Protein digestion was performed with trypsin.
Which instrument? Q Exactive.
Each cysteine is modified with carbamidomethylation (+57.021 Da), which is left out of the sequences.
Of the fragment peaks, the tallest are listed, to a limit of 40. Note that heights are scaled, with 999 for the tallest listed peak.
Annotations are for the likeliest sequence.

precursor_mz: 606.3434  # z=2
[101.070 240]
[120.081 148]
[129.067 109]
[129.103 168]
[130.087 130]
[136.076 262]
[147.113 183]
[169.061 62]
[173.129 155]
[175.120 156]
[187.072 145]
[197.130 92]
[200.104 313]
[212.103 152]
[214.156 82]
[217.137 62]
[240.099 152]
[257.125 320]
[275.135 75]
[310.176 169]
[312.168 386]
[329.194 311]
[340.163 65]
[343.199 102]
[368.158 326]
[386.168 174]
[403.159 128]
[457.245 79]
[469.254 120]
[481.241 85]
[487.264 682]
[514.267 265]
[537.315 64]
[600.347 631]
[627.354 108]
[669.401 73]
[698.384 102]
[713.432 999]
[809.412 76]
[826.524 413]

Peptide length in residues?
The peptide is 12 residues long.

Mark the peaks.
- 101.07: Imm-Q
- 129.07: int. GA
- 169.06: b2-H2O
- 175.12: y1
- 187.07: b2
- 200.10: int. AQ
- 240.10: b3-H2O
- 257.13: int. GAQ
- 312.17: y3-NH3
- 329.19: y3
- 368.16: b4-H2O
- 386.17: b4
- 469.25: y5-H2O
- 481.24: b5-H2O
- 487.26: y5
- 600.35: y6
- 713.43: y7
- 826.52: y8

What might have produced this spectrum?
EGAQILIGTPGR
Match confidence: 99%
Probable co-eluting peptide: LSGGAQAIGFYK, charge 2, m/z 606.33; its peaks: y1 147.11, y2 310.18, y3 457.25, b6 514.27, y5 627.35, b8 698.38